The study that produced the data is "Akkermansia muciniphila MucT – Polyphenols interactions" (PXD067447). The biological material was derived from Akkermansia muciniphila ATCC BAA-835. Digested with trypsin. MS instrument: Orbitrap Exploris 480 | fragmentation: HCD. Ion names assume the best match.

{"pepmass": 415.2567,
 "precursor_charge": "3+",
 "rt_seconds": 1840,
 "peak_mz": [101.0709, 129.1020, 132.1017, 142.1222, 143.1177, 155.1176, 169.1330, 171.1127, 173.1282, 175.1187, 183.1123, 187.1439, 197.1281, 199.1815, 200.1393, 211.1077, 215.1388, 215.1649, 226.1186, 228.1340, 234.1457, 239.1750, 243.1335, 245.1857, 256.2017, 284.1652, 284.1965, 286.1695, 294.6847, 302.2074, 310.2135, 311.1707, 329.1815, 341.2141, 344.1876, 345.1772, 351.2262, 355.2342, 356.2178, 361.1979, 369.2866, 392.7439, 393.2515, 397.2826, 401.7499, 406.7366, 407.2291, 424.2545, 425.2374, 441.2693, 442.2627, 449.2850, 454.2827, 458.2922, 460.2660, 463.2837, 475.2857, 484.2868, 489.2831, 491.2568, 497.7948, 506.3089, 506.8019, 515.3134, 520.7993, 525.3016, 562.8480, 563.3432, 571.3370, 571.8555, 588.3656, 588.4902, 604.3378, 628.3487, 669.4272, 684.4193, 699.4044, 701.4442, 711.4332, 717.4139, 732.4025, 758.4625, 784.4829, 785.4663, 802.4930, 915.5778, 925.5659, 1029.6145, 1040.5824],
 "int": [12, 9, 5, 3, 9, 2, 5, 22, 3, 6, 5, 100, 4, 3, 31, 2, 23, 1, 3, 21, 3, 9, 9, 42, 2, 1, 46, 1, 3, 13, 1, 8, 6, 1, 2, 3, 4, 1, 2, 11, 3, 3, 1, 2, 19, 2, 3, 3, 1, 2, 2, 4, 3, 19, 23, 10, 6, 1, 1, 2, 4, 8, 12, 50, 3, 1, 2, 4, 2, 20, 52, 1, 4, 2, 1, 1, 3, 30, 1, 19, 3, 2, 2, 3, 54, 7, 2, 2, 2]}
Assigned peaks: 175.12 -> y1, 187.14 -> a2, 197.13 -> b2-H2O, 200.14 -> int LN-CO, 215.14 -> b2, 228.13 -> int LN, 286.17 -> y4-NH3²⁺, 294.68 -> y4²⁺, 311.17 -> b3-H2O, 329.18 -> b3, 351.23 -> y5²⁺, 361.20 -> y2, 401.75 -> y6²⁺, 424.25 -> b4-H2O, 425.24 -> b4-NH3, 442.26 -> b4, 449.29 -> y7-H2O²⁺, 458.29 -> y7²⁺, 460.27 -> y3, 506.31 -> y8-H2O²⁺, 506.80 -> y8-NH3²⁺, 515.31 -> y8²⁺, 525.30 -> b5-H2O, 562.85 -> y9-H2O²⁺, 563.34 -> y9-NH3²⁺, 571.34 -> y4-NH3, 571.86 -> y9²⁺, 588.37 -> y4, 684.42 -> y5-NH3, 701.44 -> y5, 785.47 -> y6-NH3, 802.49 -> y6, 915.58 -> y7, 1029.61 -> y8
Plausible peptides:
- TLNLTLKVWR	secure, 99%
Elemental formula: C58H98N16O14
Explained intensity: 64%
Bonds covered: 9 of 9
Taxon: Akkermansia muciniphila
Precursor neutral mass: 1242.748 Da